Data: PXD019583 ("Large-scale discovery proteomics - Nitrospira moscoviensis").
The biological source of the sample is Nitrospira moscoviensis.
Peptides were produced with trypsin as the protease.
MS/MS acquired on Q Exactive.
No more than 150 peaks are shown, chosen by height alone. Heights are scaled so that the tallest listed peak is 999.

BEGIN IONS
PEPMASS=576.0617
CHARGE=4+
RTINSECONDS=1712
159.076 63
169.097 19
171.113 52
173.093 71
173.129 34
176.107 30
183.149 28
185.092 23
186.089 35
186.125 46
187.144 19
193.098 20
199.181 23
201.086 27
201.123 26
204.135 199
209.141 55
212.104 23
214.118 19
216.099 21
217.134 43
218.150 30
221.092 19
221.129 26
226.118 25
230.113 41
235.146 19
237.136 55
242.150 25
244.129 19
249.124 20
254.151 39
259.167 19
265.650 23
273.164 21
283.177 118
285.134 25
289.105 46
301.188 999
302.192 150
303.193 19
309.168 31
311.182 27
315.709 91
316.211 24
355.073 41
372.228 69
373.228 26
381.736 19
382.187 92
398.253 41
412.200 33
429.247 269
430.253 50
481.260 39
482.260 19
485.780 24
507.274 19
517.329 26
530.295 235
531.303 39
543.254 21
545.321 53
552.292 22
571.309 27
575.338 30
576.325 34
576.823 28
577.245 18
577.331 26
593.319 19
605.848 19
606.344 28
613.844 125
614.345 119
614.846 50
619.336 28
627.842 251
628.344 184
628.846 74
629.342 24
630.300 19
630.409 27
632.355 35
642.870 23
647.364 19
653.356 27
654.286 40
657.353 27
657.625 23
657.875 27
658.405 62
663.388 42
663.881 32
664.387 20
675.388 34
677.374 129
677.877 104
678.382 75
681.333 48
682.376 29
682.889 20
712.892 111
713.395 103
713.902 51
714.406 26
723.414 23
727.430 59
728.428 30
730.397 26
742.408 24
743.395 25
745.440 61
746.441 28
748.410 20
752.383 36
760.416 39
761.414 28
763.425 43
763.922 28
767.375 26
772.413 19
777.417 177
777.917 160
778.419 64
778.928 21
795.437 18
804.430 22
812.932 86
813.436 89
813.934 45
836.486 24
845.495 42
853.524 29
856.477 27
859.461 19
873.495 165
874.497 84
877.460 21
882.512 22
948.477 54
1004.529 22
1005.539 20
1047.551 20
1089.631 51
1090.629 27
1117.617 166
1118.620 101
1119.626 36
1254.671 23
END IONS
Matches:
* IQRFLSQPFHVAEAFTGAPGK (confidence 99%)
Modifications: none; Monoisotopic mass: 2300.2066 Da; Mass error: +4.8 ppm; Explained intensity: 69%; Cleavages seen: 18 of 20; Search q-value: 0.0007; Organism: Nitrospira moscoviensis; Precursor neutral mass: 2300.218 Da; Stretches of unproven order: I1-Q2, G20-K21
Peaks accounted for: y3 = 301.188; y5 = 429.247; b10(2+) = 627.842; y6 = 530.295; y2 = 204.135; b10(2+) isotope = 628.344; b13(2+) = 777.417; b9 = 1117.617; b7 = 873.495; b13(2+) isotope = 777.917; y3 isotope = 302.192; y3-H2O = 283.177; b12(2+) = 712.892; b12(2+) isotope = 713.395; b9 isotope = 1118.620; PFH internal = 382.187; b14(2+) isotope = 813.436; b14(2+) = 812.932; b7 isotope = 874.497; b10(2+) 2nd isotope = 628.846; AE-CO internal = 173.093; y4 = 372.228; b13(2+) 2nd isotope = 778.419; TG internal = 159.076; b5 = 658.405; b6 = 745.440; b6-H2O = 727.430; HV-CO internal = 209.141; HV internal = 237.136; y10 = 948.477; b4 = 545.321; VA internal = 171.113; b12(2+) 2nd isotope = 713.902; y5 isotope = 430.253; PFHVAE internal = 681.333; y2-H2O = 186.125; b14(2+) 2nd isotope = 813.934; b3 = 398.253; TGA internal = 230.113; y6 isotope = 531.303; PFHV internal = 481.260; b9 2nd isotope = 1119.626; LS-CO internal = 173.129; b6-H2O isotope = 728.428; b6 isotope = 746.441; b10-NH3(2+) = 619.336; a5 = 630.409; AE internal = 201.086; b7-NH3 = 856.477; a4 = 517.329; FT-CO internal = 221.129; b12(2+) 3rd isotope = 714.406; LS internal = 201.123; y8-H2O = 730.397; y4 isotope = 373.228; QP internal = 226.118; b2 = 242.150; FH internal = 285.134; b10(2+) 3rd isotope = 629.342; b8(2+) = 485.780; TGA-H2O internal = 212.104; y6(2+) = 265.650; b10 = 1254.671; b14-NH3(2+) = 804.430; PFHVA internal = 552.292; b15-H2O(2+) = 877.460; b4(2+) = 273.164; b13(2+) 3rd isotope = 778.928; SQ internal = 216.099; FT internal = 249.124; y11 = 1047.551; PFHV internal isotope = 482.260; AP internal = 169.097; y3 2nd isotope = 303.193